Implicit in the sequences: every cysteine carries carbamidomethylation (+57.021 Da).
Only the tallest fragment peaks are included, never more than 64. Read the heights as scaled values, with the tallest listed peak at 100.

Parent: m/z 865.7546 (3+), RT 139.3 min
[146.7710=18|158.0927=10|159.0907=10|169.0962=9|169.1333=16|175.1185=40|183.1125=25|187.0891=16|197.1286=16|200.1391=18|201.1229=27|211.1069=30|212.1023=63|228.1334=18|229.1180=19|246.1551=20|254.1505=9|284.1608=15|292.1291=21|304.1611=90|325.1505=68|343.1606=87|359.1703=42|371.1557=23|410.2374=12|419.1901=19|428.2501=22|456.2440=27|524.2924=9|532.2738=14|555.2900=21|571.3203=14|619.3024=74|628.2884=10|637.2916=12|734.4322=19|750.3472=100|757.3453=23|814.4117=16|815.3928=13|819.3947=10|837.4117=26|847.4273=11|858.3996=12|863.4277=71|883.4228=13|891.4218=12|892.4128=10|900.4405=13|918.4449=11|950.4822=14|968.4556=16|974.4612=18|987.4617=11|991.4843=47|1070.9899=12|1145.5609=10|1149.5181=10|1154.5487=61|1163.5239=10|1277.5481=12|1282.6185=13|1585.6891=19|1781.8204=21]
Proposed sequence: EVNIPNFPVSDTQYQLMSLDER
Reliability: 99%
Other possibilities: none close
Modifications: none | Formula: C113H175N29O39S | Theoretical neutral mass: 2594.2323 Da | Cleavages seen: 14 of 21 | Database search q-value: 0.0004 | Observed mass: 2594.242 Da | Order taken from the database: E1-V2, P5-F7, P8-T12
What each peak is:
[146.7710=18 unassigned|158.0927=10 y1-NH3|159.0907=10 unassigned|169.0962=9 unassigned|169.1333=16 PV-CO internal|175.1185=40 y1|183.1125=25 unassigned|187.0891=16 unassigned|197.1286=16 PV internal|200.1391=18 NI-CO internal|201.1229=27 a2|211.1069=30 b2-H2O|212.1023=63 PN internal|228.1334=18 NI internal|229.1180=19 b2|246.1551=20 unassigned|254.1505=9 unassigned|284.1608=15 PVS internal|292.1291=21 QY internal|304.1611=90 y2|325.1505=68 b3-H2O|343.1606=87 b3|359.1703=42 PNF internal|371.1557=23 unassigned|410.2374=12 unassigned|419.1901=19 y3|428.2501=22 a4|456.2440=27 b4|524.2924=9 unassigned|532.2738=14 y4|555.2900=21 PNFPV internal|571.3203=14 unassigned|619.3024=74 y5|628.2884=10 PVSDTQ internal|637.2916=12 unassigned|734.4322=19 unassigned|750.3472=100 y6|757.3453=23 unassigned|814.4117=16 b7|815.3928=13 unassigned|819.3947=10 unassigned|837.4117=26 unassigned|847.4273=11 unassigned|858.3996=12 unassigned|863.4277=71 y7|883.4228=13 unassigned|891.4218=12 y15++|892.4128=10 unassigned|900.4405=13 unassigned|918.4449=11 unassigned|950.4822=14 unassigned|968.4556=16 unassigned|974.4612=18 y8-NH3|987.4617=11 unassigned|991.4843=47 y8|1070.9899=12 unassigned|1145.5609=10 unassigned|1149.5181=10 unassigned|1154.5487=61 y9|1163.5239=10 unassigned|1277.5481=12 unassigned|1282.6185=13 y10|1585.6891=19 unassigned|1781.8204=21 y15]

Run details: Taxon: Arabidopsis thaliana. Digestion was done with trypsin.